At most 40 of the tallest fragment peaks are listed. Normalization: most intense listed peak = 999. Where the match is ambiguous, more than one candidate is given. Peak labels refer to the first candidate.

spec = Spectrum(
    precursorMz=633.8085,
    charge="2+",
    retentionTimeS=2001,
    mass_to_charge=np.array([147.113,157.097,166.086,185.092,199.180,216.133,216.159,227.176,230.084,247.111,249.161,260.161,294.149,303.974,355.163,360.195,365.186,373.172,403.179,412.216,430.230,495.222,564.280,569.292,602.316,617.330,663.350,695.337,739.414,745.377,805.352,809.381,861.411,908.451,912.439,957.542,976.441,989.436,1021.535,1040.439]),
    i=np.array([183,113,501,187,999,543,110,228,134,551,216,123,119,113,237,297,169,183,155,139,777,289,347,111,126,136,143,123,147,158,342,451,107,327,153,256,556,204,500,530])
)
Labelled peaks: 147.113 (y1+ +K); 294.149 (y2+ +M(+15.99)); 365.186 (y3+ +A); 564.280 (y5+ +AQ); 663.350 (y6+ +V); 1040.439 (y9+ +DDM(+15.99)); 227.176 (b2+ +LI); 861.411 (y8-CH4SO+); 976.441 (y9-CH4SO+); 199.180 (a2+)
Best hit: LIDDM(+15.99)VAQAM(+15.99)K
Confidence: confident, 99%
Other candidates: none
PTMs: oxidation on M5 and oxidation on M10; Error: +2.3 ppm; Share of listed intensity explained: 30%; Bonds covered: 6 of 10; Taxon: Bos taurus; Neutral mass: 1265.602 Da
Likely co-fragmented peptide: VM(+15.99)LVNSM(+15.99)NTVK, 2+, precursor 634.32. Ions: 247.111 (b2+); 360.195 (b3+); 695.337 (y6+); 809.381 (y7+); 908.451 (y8+); 1021.535 (y9+)

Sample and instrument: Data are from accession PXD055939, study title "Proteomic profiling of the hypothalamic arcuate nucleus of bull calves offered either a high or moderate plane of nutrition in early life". Sample organism: Bos taurus. The study asks how a high versus moderate plane of nutrition from 2 to 12 weeks of age affects the proteome of the hypothalamic arcuate nucleus in dairy bull calves, in the context of earlier reproductive development. Arcuate nucleus tissue was collected at 12 weeks of age from calves in both diet groups and analysed by label-free proteomics, alongside miRNA and mRNA sequencing. Recorded for this sample: material: hypothalamic arcuate nucleus. The proteins had been digested by trypsin. Recorded with HCD fragmentation (instrument: Q Exactive HF).